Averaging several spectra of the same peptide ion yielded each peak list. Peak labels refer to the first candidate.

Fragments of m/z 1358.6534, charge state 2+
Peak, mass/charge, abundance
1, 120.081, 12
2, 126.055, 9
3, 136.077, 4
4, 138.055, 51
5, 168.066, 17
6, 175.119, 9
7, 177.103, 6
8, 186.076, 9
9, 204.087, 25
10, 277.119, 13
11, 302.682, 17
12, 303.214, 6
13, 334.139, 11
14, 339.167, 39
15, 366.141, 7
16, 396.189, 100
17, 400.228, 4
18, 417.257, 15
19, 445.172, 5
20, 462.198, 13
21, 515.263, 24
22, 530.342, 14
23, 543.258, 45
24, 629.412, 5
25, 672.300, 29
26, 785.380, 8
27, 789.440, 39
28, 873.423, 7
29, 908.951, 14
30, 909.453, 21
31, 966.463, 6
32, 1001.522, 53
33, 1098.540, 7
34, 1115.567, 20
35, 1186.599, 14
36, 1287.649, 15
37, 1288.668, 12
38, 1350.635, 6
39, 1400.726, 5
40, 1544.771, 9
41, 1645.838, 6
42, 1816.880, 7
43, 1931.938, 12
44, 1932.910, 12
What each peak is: 303.214: y2 | 417.257: y3 | 530.342: y4 | 629.412: y5 | 789.440: y6 | 1001.522: y8 | 1115.567: y9 | 1186.599: y10 | 1287.649: y11 | 1400.726: y12 | 1544.771: y14 | 1645.838: y15 | 1816.880: y17 | 908.951: y17++ | 1931.938: y18 | 966.463: y18++ | 339.167: b3 | 396.189: b4 | 543.258: b5 | 672.300: b6 | 785.380: b7 | 400.228: y3-NH3 | 1098.540: y9-NH3 | 515.263: a5 | 277.119: internal FE | 334.139: internal GFE | 462.198: internal QGFE | 120.081: F immonium | 909.453: y17++ iso1 | 1288.668: y11 iso1 | 1932.910: y18 iso1
Suggested sequence: Q[Gln->pyro-Glu]VQGFEIN[Deamidated]GNTGSLTANPDC[Carbamidomethyl]VINRK
Reliability: 0.95
PTMs: cyclisation to pyroglutamate on Q1, deamidation on N8 and carbamidomethylation on C20; Molecular formula: C114H182N34O41S; Theoretical neutral mass: 2715.2922 Da; Explained intensity: 77%; Residues whose order the peaks leave open: Q1-Q3, G9-N10, G12-S13, P18-D19, R24-K25

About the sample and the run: organism=Escherichia coli. Fragmentation mode: HCD.